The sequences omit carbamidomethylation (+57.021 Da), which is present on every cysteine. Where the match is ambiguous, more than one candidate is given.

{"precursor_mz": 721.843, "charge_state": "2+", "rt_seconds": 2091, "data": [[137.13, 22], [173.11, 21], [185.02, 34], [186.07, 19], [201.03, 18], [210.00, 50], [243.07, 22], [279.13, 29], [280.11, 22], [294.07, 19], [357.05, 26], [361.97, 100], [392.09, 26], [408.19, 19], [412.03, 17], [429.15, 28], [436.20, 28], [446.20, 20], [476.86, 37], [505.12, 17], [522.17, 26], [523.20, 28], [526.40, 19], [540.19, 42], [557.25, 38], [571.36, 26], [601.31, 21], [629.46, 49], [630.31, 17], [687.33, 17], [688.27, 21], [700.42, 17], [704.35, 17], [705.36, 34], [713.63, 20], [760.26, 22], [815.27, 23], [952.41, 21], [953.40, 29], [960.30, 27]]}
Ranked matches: {"DYLVHDEGEISR[+10.0083]": "high, 99%"}
Explained intensity: 23%
Bond coverage: 7 of 11
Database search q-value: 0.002
From protein: Small ribosomal subunit protein uS17m (MRPS17, Q03246)
Protein positions: 42-53
Measured neutral mass: 1441.671 Da
Fragment assignments:
y1: 185.02
b2: 279.13
b3: 392.09
y7++: 408.19
y8++: 476.86
y9++: 526.40
y5: 571.36
y6: 700.42
y7: 815.27
y8: 952.41

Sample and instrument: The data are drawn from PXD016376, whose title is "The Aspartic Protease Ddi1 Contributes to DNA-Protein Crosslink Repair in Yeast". Source species: Saccharomyces cerevisiae. Conditions of this sample: material: chromatin fraction. Digestion protease: trypsin. How were the spectra acquired? On Orbitrap Fusion, using HCD. Fragment tolerance: 0.5 m/z.